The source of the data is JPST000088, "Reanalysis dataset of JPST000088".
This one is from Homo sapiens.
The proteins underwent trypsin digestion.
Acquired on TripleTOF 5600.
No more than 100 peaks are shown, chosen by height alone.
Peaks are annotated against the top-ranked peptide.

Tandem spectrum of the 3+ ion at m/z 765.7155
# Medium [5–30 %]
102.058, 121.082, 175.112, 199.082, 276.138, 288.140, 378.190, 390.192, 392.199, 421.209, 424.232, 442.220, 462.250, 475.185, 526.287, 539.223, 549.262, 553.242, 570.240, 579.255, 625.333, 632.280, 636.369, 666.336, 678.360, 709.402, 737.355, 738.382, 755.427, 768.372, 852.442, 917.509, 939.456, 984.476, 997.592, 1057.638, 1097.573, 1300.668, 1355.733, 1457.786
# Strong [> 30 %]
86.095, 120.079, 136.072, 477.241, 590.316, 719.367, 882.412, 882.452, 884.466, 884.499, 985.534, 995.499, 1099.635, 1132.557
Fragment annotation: 86.10 -> imm(L/I), 120.08 -> imm(F), 121.08 -> imm(F) iso1, 276.14 -> b_2, 553.24 -> b_4, 590.32 -> y_6, 666.34 -> b_5, 719.37 -> y_7, 737.36 -> b_6, 882.41 -> y_8, 995.50 -> y_9
Interpretation: FQNYLAMDGFLLYELGDTGK
Confidence: fairly high
Modifications: none
Elemental formula: C106H155N23O32S
Precursor error: +13.8 ppm
Share of listed intensity explained: 28%
Backbone bonds with an ion: 8 of 19
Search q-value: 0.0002
Measured neutral mass: 2294.125 Da
Order taken from the database: F1-Q2, N3-Y4, M7-L11, L15-K20